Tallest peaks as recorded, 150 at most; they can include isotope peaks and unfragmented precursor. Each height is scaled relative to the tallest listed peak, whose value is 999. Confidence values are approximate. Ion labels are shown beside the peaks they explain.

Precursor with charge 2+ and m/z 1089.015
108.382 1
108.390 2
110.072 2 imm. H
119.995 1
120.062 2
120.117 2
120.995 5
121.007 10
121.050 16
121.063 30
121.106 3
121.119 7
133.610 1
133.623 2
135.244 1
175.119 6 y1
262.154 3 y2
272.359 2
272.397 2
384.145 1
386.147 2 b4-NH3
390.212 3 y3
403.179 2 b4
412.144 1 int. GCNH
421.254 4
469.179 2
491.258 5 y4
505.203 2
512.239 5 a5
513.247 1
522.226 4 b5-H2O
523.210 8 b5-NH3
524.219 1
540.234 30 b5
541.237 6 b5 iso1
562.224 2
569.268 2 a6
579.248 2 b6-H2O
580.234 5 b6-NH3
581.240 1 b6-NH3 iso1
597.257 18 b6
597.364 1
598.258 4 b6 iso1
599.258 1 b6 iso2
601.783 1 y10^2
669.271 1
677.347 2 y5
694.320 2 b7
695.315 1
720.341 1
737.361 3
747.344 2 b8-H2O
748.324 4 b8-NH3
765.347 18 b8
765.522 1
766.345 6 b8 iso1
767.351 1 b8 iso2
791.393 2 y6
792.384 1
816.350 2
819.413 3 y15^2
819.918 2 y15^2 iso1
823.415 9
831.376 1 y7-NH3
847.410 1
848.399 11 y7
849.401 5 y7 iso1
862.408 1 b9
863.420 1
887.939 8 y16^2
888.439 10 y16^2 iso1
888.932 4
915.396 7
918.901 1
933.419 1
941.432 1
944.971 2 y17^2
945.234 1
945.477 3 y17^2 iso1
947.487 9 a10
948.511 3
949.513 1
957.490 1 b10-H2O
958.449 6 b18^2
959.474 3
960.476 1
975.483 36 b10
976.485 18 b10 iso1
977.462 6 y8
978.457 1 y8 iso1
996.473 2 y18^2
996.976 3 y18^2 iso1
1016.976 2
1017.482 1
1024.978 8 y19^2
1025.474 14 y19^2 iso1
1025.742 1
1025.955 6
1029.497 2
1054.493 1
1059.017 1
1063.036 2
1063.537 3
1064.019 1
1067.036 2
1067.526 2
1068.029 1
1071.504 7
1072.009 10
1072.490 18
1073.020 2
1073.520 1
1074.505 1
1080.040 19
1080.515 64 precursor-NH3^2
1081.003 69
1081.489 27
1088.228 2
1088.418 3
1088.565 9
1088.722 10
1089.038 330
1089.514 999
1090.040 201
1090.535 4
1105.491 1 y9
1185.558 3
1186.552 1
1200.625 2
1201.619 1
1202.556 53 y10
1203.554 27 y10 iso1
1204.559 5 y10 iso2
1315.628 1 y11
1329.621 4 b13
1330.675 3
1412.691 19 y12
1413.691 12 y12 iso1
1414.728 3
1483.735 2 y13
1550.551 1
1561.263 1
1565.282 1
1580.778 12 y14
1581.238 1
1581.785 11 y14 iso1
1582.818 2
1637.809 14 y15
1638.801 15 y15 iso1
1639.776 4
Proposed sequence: KGCNHGPAPIPQEGNWTQSR
Posterior probability: 0.99
Other candidates: -
Modified residues: none | Molecular formula: C92H141N31O29S | Backbone bonds with an ion: 19 of 19 | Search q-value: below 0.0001 | Protein match: NIF system FeS cluster assembly NifU N-terminal domain-containing protein (Amuc_1902, B2UNK0) | Position in protein: 15-34 | Order not shown by the fragments: none

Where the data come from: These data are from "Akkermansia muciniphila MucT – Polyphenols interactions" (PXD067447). Biological source: Akkermansia muciniphila ATCC BAA-835. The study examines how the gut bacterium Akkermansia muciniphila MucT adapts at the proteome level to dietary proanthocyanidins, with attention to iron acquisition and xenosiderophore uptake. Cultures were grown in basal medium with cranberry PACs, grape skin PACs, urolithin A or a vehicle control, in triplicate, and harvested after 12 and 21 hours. Sample details: strain: MucT (ATCC BAA-835); material: cells; medium: basal medium; treatment: vehicle control; time: 21 h. Protein cleavage by trypsin. Acquired on Orbitrap Exploris 480 with HCD.